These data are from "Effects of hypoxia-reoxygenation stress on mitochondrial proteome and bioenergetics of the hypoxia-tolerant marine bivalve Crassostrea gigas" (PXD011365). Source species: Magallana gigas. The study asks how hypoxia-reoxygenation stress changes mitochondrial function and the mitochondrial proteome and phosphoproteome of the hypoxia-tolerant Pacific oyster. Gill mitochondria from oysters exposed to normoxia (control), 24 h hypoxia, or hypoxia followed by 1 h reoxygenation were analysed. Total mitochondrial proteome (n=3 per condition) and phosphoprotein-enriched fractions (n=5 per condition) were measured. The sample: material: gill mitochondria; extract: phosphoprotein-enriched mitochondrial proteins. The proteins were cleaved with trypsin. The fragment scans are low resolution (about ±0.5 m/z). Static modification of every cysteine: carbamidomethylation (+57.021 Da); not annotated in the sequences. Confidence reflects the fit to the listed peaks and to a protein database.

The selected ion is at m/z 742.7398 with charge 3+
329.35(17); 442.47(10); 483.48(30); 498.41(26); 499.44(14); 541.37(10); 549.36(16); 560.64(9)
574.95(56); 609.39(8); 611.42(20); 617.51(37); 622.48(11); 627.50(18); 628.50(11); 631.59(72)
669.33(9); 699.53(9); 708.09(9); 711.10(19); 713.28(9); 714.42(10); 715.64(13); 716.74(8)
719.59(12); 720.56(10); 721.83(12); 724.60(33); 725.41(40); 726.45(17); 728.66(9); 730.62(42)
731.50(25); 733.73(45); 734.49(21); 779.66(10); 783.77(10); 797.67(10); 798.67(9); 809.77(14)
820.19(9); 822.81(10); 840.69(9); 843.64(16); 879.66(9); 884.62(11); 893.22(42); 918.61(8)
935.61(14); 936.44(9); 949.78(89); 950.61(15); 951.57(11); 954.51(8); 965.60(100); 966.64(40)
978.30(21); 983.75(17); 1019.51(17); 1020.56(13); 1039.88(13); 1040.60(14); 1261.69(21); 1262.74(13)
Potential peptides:
* LFLDRDLM[+15.9949]QLPAQQVLGPR	99%
Chemical formula: C99H164N28O28S
Precursor error: -0.7 ppm
Backbone bonds with an ion: 10 of 18
Interpreted peaks:
ion	m/z
y3 +GPR	329.35
y4 +L	442.47
y5 +V	541.37
y6 +Q	669.33
y7 +Q	797.67
y9 +PA	965.60
y9^2	483.48
y13^2	733.73
y17^2	983.75
b9^2	574.95
b10 +L	1261.69
b10^2	631.59
b12^2 +PA	715.64
b13^2 +Q	779.66
b14^2 +Q	843.64
b15^2 +V	893.22
b16^2 +L	949.78
b17^2 +G	978.30
b10-H2O^2	622.48
y9 13C	966.64
b10 13C	1262.74